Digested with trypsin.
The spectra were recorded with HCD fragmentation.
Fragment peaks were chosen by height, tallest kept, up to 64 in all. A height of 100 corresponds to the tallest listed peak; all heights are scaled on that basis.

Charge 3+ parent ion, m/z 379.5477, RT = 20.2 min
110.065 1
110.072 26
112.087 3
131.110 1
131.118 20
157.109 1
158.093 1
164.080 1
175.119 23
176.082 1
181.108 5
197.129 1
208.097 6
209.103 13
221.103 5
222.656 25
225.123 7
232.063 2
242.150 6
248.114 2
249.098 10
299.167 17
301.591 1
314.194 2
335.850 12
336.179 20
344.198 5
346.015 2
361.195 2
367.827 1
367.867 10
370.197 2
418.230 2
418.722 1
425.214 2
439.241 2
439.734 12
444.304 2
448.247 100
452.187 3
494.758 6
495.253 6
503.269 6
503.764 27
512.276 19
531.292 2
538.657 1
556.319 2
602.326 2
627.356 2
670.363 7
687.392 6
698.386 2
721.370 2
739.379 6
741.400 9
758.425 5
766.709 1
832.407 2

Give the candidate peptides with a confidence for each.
{"LQHANELRR": "99%"}

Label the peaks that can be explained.
110.072 is H immonium, 112.087 is R-NH3 immonium, 157.109 is y1-H2O, 158.093 is y1-NH3, 175.119 is y1, 181.108 is HA-CO internal, 209.103 is HA internal, 222.656 is y3 2+, 225.123 is b2-NH3, 242.150 is b2, 299.167 is y7 3+, 314.194 is y2-NH3, 344.198 is y5 2+, 361.195 is b3-H2O, 439.241 is y7-H2O 2+, 439.734 is y7-NH3 2+, 444.304 is y3, 448.247 is y7 2+, 452.187 is HANE internal, 503.269 is y8-H2O 2+, 503.764 is y8-NH3 2+, 512.276 is y8 2+, 556.319 is y4-NH3, 670.363 is y5-NH3, 687.392 is y5, 741.400 is y6-NH3, 758.425 is y6